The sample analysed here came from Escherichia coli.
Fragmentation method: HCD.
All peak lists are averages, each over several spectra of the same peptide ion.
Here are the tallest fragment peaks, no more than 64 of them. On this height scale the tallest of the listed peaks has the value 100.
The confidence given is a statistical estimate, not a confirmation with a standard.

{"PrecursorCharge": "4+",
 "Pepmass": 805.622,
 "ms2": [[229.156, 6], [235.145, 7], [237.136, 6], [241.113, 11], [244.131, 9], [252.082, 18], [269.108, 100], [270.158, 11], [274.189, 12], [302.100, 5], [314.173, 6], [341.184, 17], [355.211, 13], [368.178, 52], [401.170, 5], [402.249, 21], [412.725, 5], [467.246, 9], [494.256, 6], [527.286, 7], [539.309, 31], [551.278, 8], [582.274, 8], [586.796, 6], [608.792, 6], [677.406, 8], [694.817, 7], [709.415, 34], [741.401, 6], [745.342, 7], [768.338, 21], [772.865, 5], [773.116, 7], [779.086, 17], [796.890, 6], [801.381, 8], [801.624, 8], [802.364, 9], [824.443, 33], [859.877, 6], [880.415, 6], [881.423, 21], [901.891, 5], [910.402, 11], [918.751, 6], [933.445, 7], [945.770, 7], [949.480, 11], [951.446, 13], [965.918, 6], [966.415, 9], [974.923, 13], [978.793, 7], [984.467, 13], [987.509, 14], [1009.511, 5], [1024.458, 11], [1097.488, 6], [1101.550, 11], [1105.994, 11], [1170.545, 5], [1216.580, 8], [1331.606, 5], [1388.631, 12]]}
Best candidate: MHVVDGEIKYVETDNTGDDNYDGLHQVR
ID confidence: 99%
PTMs: none; Elemental formula: C136H207N39O50S; Theoretical neutral mass: 3218.4575 Da; Explained intensity: 78%; Bond coverage: 24 of 27; Protein's organism: Escherichia coli; Stretches of unproven order: G6-E7, G23-L24, V27-R28
Peak assignments: int(HV) at 237.136, a2 at 241.113, b2 at 269.108, y4^2 at 270.158, y2 at 274.189, int(DGE) at 302.100, int(VVD) at 314.173, y6^2 at 355.211, b3 at 368.178, int(VDGE) at 401.170, y3 at 402.249, y7^2 at 412.725, b4 at 467.246, y8^2 at 494.256, y4 at 539.309, y9^2 at 551.278, b5 at 582.274, b10^2 at 586.796, y10^2 at 608.792, y12^2 at 694.817, y6 at 709.415, y13^2 at 745.342, b7 at 768.338, y27^4 at 772.865, y27^4 M+1 at 773.116, y14^2 at 802.364, y7 at 824.443, y15^2 at 859.877, b8 at 881.423, y16-NH3^2 at 901.891, y16^2 at 910.402, y25^3 at 951.446, y17-H2O^2 at 965.918, y17-NH3^2 at 966.415, y17^2 at 974.923, y26^3 at 984.467, y8 at 987.509, b9 at 1009.511, y18^2 at 1024.458, y9 at 1101.550, y19^2 at 1105.994, y10 at 1216.580, y11 at 1331.606, y12 at 1388.631